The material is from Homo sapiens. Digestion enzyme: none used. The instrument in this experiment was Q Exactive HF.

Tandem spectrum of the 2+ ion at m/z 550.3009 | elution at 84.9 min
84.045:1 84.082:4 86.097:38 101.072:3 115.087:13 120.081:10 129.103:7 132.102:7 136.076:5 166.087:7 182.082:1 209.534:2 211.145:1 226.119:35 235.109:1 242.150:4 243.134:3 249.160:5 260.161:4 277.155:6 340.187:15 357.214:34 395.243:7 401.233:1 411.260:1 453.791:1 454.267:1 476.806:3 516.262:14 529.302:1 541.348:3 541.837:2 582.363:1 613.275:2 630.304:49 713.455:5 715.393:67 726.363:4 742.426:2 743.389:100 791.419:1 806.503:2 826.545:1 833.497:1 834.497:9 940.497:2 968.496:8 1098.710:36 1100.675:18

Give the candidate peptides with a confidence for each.
RLMDNLPQL, confident, 99%

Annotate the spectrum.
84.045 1 immonium Q-NH3
84.082 4 ?
86.097 38 immonium L/I
101.072 3 immonium Q
115.087 13 ?
120.081 10 ?
129.103 7 ?
132.102 7 y1
136.076 5 ?
166.087 7 ?
182.082 1 ?
209.534 2 ?
211.145 1 internal-LP
226.119 35 internal-PQ
235.109 1 ?
242.150 4 y2-H2O
243.134 3 y2-NH3
249.160 5 ?
260.161 4 y2
277.155 6 ?
340.187 15 y3-NH3
357.214 34 y3
395.243 7 ?
401.233 1 b3
411.260 1 ?
453.791 1 ?
454.267 1 ?
476.806 3 ?
516.262 14 b4
529.302 1 ?
541.348 3 ?
541.837 2 ?
582.363 1 ?
613.275 2 b5-NH3
630.304 49 b5
713.455 5 ?
715.393 67 a6
726.363 4 b6-NH3
742.426 2 ?
743.389 100 b6
791.419 1 ?
806.503 2 ?
826.545 1 ?
833.497 1 ?
834.497 9 ?
940.497 2 ?
968.496 8 b8
1098.710 36 ?
1100.675 18 ?